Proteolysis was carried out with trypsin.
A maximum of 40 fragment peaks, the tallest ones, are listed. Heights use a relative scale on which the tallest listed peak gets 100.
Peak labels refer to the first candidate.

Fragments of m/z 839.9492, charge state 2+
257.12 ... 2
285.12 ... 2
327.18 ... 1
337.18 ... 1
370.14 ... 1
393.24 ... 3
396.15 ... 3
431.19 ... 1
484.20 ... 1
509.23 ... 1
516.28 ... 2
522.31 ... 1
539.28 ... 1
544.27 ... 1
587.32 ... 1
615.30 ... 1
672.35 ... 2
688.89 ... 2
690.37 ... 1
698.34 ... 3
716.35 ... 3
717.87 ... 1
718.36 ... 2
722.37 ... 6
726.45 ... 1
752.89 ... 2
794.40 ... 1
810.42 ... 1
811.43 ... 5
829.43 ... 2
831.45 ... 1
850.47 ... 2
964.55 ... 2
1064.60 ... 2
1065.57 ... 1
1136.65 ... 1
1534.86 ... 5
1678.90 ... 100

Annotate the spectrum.
393.24 [y3]; 722.37 [y6]; 850.47 [y7]; 1064.60 [y9]; 688.89 [y12++]; 1534.86 [y14]; 811.43 [y15++]; 431.19 [b5]; 544.27 [b6]; 615.30 [b7]; 716.35 [b8]; 829.43 [b9]; 285.12 [b4-H2O]; 698.34 [b8-H2O]; 516.28 [a6]; 831.45 [parent-NH3++]; 1678.90 [parent]

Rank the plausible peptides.
* GSGTQLATIKAEEFVK (prob. 99%)

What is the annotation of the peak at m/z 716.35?
The peak at m/z 716.35 comes from b8, that is, the first 8 residues (GSGTQLAT), charge 1+.

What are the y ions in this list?
y3, y6, y7, y9, y12, y14 and y15.

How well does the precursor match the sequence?
The m/z should be 839.9542 in theory, so the error is -5.9 ppm.